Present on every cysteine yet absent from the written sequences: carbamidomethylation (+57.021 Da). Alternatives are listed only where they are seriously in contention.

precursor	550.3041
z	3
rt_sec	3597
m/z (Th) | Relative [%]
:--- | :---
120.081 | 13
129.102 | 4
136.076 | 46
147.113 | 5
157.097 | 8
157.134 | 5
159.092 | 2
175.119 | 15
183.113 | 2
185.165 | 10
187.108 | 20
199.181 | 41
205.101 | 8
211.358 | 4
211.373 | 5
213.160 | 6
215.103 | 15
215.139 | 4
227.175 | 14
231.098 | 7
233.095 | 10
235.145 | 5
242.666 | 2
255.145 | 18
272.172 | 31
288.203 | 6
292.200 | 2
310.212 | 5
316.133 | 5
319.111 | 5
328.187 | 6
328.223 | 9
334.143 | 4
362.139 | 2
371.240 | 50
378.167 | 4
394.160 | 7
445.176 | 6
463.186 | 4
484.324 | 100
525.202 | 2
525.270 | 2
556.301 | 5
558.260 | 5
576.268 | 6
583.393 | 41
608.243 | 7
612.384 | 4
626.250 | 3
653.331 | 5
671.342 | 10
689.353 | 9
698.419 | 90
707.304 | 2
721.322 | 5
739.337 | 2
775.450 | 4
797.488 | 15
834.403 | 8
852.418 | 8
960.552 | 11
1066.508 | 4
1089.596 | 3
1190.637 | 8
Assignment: LITMTEYVDVIVPR
Confidence: 99%
Mods: none
Precursor mass error: -0.1 ppm
Backbone bonds with an ion: 12 of 13
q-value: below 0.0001
Protein's organism: Cupriavidus necator
Precursor neutral mass: 1647.890 Da
Annotated peaks:
175.119 y1
272.172 y2
371.240 y3
484.324 y4
242.666 y4^2
583.393 y5
292.200 y5^2
698.419 y6
797.488 y7
960.552 y8
1089.596 y9
1190.637 y10
227.175 b2
328.223 b3
689.353 b6
852.418 b7
1066.508 b9
255.145 y2-17
310.212 b3-18
671.342 b6-18
834.403 b7-18
199.181 a2
185.165 int VI-28
187.108 int VD-28
205.101 int TM-28
213.160 int VI
215.103 int VD
215.139 int IT
231.098 int TE
233.095 int TM
316.133 int TMT-18
328.187 int DVI
334.143 int TMT
362.139 int MTE
378.167 int YVD
394.160 int TEY
463.186 int TMTE
525.202 int MTEY
136.076 imm(Y)

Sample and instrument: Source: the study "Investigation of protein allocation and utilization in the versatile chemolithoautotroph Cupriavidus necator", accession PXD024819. Derived from Cupriavidus necator H16. Experimental condition: strain: H16 (DSM 428); genome: GCA_000009285.2; material: whole cells; setting: chemostat steady state; medium: minimal medium, ammonium limitation (fructose carbon source); dilution rate: 0.20 per hour. Digestion was done with trypsin. Recorded with HCD fragmentation (instrument: Q Exactive HF).